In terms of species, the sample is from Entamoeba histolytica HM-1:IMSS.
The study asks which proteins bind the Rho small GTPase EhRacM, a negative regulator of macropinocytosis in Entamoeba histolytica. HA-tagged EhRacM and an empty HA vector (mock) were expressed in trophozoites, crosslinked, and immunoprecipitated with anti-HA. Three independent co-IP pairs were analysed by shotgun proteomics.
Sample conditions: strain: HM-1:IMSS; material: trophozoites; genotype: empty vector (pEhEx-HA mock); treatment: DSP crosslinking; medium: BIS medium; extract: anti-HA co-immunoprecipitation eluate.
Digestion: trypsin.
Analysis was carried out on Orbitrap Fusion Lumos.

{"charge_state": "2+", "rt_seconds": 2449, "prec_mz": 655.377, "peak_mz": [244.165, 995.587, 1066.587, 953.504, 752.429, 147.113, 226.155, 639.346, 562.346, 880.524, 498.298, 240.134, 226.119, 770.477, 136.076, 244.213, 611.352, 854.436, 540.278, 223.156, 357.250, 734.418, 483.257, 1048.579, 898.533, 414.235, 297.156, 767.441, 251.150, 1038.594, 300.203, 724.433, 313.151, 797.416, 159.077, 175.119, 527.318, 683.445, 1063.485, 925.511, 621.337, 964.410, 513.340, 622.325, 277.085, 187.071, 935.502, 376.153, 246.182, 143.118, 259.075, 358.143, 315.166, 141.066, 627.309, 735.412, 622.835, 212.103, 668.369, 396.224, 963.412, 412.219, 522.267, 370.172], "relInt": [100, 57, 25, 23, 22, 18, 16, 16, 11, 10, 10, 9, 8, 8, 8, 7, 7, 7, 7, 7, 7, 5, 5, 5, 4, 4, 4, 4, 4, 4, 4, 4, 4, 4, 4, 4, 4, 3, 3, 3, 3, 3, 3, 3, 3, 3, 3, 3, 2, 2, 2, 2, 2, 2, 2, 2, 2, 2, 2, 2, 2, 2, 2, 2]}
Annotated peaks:
y1	147.113
y2	244.165
y3	357.250
y5	513.340
y7	683.445
y8	770.477
y9	898.533
y10	995.587
y10^2+	498.298
y11^2+	562.346
b2	187.071
b3	315.166
b4	412.219
b5	540.278
b6	627.309
b8	797.416
b9	854.436
b10	953.504
b11	1066.587
y2-H2O	226.155
y9-H2O	880.524
b3-H2O	297.156
b5-H2O	522.267
b10-H2O	935.502
b11-H2O	1048.579
a2	159.077
a10	925.511
a11	1038.594
PQ internal	226.119
PQS internal	313.151
PQSG internal	370.172
EKPQ internal	483.257
Best candidate: GEKPQSGLGVIPK (0.99)
Formula: C58H100N16O18 | Backbone bonds with an ion: 10 of 12 | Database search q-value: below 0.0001